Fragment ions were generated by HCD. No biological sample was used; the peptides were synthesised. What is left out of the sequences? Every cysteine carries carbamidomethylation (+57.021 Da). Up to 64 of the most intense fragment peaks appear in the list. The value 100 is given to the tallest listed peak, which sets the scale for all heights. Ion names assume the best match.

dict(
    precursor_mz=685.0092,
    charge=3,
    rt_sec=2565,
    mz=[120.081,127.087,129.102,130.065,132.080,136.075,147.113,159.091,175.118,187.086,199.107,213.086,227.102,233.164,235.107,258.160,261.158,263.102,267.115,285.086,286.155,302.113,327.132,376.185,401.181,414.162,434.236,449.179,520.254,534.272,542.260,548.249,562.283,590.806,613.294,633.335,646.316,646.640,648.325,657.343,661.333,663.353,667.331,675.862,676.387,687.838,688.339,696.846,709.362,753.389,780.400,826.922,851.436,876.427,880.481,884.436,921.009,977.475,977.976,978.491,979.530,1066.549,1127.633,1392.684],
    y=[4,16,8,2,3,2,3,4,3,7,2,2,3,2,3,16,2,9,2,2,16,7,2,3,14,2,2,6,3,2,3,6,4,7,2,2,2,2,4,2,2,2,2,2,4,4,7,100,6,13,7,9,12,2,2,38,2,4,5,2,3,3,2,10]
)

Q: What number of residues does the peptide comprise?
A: Length: 18 residues.

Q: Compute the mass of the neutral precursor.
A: Result 2052.006 Da; calc: (m/z − 1.00728) × 3.

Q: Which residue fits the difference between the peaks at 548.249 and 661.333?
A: The residue mass of leucine or isoleucine (L/I) is 113.084, which matches the gap of 113.084.

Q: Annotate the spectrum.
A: 175.118 is y1, 434.236 is y4, 709.362 is y6, 780.400 is y7, 851.436 is y8, 979.530 is y9, 590.806 is y11++, 648.325 is y12++, 1392.684 is y13, 696.846 is y13++, 753.389 is y14++, 826.922 is y15++, 884.436 is y16++, 977.475 is y17++, 286.155 is b2, 401.181 is b3, 548.249 is b4, 661.333 is b5, 687.838 is y13-H2O++, 688.339 is y13-NH3++, 258.160 is a2, 520.254 is a4, 633.335 is a5, 213.086 is internal PD, 233.164 is internal FI-CO, 235.107 is internal DF-CO, 261.158 is internal FI, 263.102 is internal DF, 302.113 is internal WD, 327.132 is internal PDN, 376.185 is internal DFI, 414.162 is internal PDNS, 449.179 is internal WDF, 613.294 is internal PDNSKA, 120.081 is immonium F, 159.091 is immonium W, 977.976 is y17++ isotope

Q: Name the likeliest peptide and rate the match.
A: VWDFIPDNSKAAFQASTR - secure

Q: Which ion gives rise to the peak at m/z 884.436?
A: m/z: 884.436 | Ion: y16++ | Description: the last 16 residues (DFIPDNSKAAFQASTR), charge 2+

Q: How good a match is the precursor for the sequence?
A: m/z calculated: 685.0094. Resulting error: -0.3 ppm.

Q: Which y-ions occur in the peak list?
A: y1, y4, y6, y7, y8, y9, y11, y12, y13, y14, y15, y16 and y17.

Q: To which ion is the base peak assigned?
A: You are looking at y13++ at m/z 696.846, which corresponds to the last 13 residues (PDNSKAAFQASTR), charge 2+.